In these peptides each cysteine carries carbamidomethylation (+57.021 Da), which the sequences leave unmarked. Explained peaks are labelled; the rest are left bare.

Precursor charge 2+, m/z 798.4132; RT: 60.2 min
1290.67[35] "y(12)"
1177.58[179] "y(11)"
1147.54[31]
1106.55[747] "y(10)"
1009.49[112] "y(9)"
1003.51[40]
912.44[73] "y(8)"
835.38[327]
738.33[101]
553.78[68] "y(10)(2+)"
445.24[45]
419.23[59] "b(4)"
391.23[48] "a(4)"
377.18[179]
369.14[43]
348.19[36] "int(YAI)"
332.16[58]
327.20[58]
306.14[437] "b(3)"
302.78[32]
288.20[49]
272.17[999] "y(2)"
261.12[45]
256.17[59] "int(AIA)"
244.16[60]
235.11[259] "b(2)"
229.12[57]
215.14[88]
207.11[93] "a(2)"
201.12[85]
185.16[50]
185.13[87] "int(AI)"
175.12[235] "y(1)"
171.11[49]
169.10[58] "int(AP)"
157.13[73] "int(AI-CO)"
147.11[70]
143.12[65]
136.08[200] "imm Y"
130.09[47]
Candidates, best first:
  AYAIAPPPLAEDDPR, 0.90
PTMs: none
Chemical formula: C72H110N18O23
Monoisotopic mass: 1594.7991 Da
Precursor mass error: +8.0 ppm
Matched intensity: 71%
Bonds covered: 8 of 14
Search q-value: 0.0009
Order not fixed by the main ion series: A1-Y2, P8-D13

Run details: The peptides result from digestion with trypsin. Analysis was carried out on Q Exactive.